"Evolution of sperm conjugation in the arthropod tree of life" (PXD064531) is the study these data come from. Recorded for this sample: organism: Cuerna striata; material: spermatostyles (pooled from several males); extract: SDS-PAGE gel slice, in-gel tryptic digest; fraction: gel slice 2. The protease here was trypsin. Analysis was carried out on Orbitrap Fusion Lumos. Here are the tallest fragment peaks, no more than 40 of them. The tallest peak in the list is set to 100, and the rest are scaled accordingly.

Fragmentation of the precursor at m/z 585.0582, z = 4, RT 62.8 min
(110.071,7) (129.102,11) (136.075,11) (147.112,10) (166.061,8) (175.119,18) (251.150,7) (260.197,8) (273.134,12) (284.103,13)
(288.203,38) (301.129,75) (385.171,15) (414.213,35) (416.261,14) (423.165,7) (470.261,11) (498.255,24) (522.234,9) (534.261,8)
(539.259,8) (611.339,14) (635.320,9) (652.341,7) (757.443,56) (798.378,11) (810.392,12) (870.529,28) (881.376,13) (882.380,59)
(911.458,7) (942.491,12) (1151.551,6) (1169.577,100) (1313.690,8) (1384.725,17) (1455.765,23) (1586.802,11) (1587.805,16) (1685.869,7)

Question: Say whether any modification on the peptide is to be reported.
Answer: No.

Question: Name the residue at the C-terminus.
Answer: R, that is, arginine.

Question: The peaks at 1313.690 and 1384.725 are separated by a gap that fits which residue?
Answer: Here the gap is 71.035, a match for alanine (A) with its residue mass of 71.037.

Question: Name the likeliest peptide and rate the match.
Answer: QSSHVIVMAATNRPNSIDGALR, 0.99

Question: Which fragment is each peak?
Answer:
- 110.07: H immonium
- 175.12: y1
- 288.20: y2
- 416.26: y4
- 423.17: b4-NH3
- 498.26: b14^3
- 522.23: b5-NH3
- 539.26: b5
- 635.32: b6-NH3
- 652.34: b6
- 942.49: y9
- 1313.69: y12
- 1384.73: y13
- 1455.77: y14
- 1586.80: y15
- 1587.81: y15+i
- 1685.87: y16
Probable second peptide in the scan: YHLPESAIIK (2+), giving y1 147.11, y2 260.20, b2 301.13, b3 414.21, y7 757.44, b7 798.38, y8 870.53, b8 911.46